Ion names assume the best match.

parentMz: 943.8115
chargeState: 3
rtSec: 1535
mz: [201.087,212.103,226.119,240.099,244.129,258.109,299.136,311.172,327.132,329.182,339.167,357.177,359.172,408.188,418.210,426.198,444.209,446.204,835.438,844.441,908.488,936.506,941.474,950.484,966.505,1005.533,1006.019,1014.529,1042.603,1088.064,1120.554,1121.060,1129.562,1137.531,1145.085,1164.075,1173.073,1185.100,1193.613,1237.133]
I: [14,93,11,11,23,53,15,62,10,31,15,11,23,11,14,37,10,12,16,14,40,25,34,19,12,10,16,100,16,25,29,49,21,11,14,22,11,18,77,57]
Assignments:
1014.53,y20 2+
212.10,internal PN
1193.61,y23 2+
1237.13,y24 2+
258.11,b3
908.49,y18 2+
426.20,b5-H2O
329.18,a4
1088.06,y21 2+
244.13,y2-H2O
359.17,internal PNF
1185.10,y23-NH3 2+
1042.60,y11
1006.02,y20-NH3 2+
299.14,internal SPN
339.17,b4-H2O
1145.09,y22 2+
201.09,b2
446.20,internal SPNF
357.18,b4
240.10,b3-H2O
1005.53,y20-H2O 2+
444.21,b5
First choice: EAGVSPNFPDTSLSNRDVAGGGLRGLDK
Est. probability: 0.90
PTMs: none | Formula: C119H193N37O43 | Error: +2.6 ppm | Share of listed intensity explained: 66% | Bond coverage: 9 of 27 | Order not shown by the fragments: E1-A2, P9-D10, T11-D17, V18-K28

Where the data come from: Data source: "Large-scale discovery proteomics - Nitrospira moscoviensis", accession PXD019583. The sample was taken from Nitrospira moscoviensis. Cleavage enzyme: trypsin. Instrument: Q Exactive.